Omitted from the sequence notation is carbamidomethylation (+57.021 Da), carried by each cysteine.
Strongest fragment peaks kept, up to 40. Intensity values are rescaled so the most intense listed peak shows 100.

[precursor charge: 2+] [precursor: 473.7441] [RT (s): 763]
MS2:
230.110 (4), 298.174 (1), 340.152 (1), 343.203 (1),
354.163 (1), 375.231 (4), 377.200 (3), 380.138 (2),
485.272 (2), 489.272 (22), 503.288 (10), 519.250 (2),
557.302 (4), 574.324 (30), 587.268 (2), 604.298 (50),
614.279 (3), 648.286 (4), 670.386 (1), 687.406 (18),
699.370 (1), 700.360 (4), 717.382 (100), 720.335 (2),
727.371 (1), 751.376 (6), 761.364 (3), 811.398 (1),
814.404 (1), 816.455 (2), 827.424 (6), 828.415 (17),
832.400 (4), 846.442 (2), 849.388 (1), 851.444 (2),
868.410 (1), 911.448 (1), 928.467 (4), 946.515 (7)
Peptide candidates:
1. TQIDLSNR (good, 90%)
Chemical formula: C38H67N13O15
Calculated mass: 945.4880 Da
Mass error: -15.1 ppm
Matched intensity: 62%
Bonds covered: 3 of 7
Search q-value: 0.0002
Protein: Eukaryotic translation initiation factor 3 subunit F (PDIGIT_LOCUS11148, A0A9W4UKT9)
Organism: Periconia digitata
Matched peaks: {"230.110": "b2", "489.272": "y4", "587.268": "y5-NH3", "604.298": "y5", "699.370": "y6-H2O", "700.360": "y6-NH3", "717.382": "y6", "827.424": "y7-H2O", "828.415": "y7-NH3"}

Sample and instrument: Taxon: Periconia digitata. The peptides result from digestion with trypsin. Analysis was carried out on timsTOF Pro.